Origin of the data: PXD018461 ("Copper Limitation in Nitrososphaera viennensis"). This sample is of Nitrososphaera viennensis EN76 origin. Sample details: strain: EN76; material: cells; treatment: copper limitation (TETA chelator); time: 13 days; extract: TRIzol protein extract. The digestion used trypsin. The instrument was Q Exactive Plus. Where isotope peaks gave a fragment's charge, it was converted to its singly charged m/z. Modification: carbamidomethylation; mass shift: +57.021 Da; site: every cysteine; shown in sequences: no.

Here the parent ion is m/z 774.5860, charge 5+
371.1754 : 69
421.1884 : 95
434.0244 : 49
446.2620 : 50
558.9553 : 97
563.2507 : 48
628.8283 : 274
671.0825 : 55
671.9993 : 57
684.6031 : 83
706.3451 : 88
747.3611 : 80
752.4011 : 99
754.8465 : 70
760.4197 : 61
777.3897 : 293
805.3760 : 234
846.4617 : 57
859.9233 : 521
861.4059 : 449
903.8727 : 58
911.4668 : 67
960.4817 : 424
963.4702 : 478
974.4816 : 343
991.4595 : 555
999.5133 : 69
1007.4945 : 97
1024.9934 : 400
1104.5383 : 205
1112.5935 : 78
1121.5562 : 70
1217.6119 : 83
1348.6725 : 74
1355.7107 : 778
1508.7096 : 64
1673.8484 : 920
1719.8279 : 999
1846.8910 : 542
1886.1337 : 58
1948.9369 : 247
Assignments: 371.18 = int. PIC; 563.25 = y5; 628.83 = b11^2; 754.85 = y12^2; 805.38 = y7; 859.92 = y14^2; 974.48 = y17^2; 991.46 = y8; 999.51 = b8; 1024.99 = y18^2; 1104.54 = y9; 1112.59 = b9; 1217.61 = y10; 1348.67 = y11; 1355.71 = b12; 1508.71 = y12; 1673.85 = b15; 1846.89 = y16
First choice: KEEDRVEILSGVFNGFTTGAPICMLIWNKDADSR [good, 90%]
PTMs: only the fixed ones; Molecular formula: C169H266N46O54S2; Theoretical neutral mass: 3867.8924 Da; Precursor mass error: +0.3 ppm; Intensity explained: 56%; Bond coverage: 16 of 33; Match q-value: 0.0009; Neutral mass: 3867.894 Da